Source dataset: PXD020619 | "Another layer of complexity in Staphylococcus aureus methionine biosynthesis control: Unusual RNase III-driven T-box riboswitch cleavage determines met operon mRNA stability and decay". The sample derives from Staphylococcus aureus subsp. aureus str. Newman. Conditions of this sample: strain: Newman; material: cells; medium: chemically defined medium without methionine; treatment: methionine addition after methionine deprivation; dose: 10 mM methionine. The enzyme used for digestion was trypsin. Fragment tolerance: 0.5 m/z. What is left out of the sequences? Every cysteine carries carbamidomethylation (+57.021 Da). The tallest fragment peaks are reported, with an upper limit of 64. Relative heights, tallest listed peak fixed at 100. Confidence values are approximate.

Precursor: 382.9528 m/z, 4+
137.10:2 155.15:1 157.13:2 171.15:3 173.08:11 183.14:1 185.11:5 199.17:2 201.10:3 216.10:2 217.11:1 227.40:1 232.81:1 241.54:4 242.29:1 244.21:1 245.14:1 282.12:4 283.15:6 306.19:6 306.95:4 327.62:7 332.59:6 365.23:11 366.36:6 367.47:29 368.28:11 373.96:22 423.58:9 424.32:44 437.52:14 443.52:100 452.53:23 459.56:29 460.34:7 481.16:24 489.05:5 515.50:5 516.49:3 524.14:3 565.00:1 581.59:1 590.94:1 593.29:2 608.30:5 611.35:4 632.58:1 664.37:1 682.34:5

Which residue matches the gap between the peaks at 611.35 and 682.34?
Observed difference: 70.99. Matching residue: alanine (A). Residue mass: 71.04.

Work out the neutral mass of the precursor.
It comes to 1527.782 Da, via (m/z − 1.00728) × 4.

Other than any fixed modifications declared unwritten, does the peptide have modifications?
Yes, the peptide bears a heavy SILAC label on R3, oxidation on M9, a heavy SILAC label on K11 and a heavy SILAC label on R12.

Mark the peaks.
| m/z | ion |
|---|---|
| 173.08 | a2 |
| 185.11 | y1 |
| 201.10 | b2 |
| 306.19 | b5++ |
| 367.47 | b3 or y5++ |
| 424.32 | y6++ |
| 459.56 | y7++ |
| 611.35 | b5 |
| 682.34 | b6 |

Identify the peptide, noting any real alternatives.
SLR[Label:13C(6)15N(4)]DEALEM[Oxidation]HK[Label:13C(6)15N(2)]R[Label:13C(6)15N(4)] (secure, 98%)